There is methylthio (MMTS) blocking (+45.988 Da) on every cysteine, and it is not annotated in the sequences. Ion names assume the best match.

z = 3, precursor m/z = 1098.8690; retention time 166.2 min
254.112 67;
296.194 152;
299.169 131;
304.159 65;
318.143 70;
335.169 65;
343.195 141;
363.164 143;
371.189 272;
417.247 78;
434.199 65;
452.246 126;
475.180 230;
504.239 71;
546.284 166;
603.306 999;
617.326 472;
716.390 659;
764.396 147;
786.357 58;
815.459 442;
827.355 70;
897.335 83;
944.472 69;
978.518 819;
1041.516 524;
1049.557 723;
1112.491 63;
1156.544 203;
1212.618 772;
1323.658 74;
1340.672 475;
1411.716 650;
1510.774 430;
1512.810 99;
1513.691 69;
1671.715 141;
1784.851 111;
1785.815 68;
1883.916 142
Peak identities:
- 299.17: internal VAQ
- 304.16: y2
- 318.14: internal PYG
- 363.16: internal AQY
- 417.25: y3
- 434.20: internal AQYA
- 546.28: y4
- 603.31: y5
- 617.33: b6
- 716.39: y6
- 764.40: b7
- 815.46: y7
- 978.52: y8
- 1049.56: y9
- 1112.49: b10
- 1156.54: y22-H2O++
- 1212.62: y10
- 1323.66: y11-NH3
- 1340.67: y11
- 1411.72: y12
- 1510.77: y13
- 1671.72: b17
Proposed peptide: LSPYGVFNSM[Oxidation]SGGAETGIVAQYAYVLGELER
Reliability: firm, 99%
Mods: oxidation on M10; Formula: C147H224N36O48S; Monoisotopic mass: 3293.5914 Da; Error: -1.9 ppm; Protein's organism: Saccharomyces cerevisiae; Observed mass: 3293.585 Da

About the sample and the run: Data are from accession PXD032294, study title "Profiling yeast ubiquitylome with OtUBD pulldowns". Sample organism: Saccharomyces cerevisiae. Experimental condition: material: whole cell lysate, affinity pulldown eluate; medium: YPD; time: mid-exponential phase. Proteins were subjected to digestion with trypsin. MS/MS acquired on Q Exactive.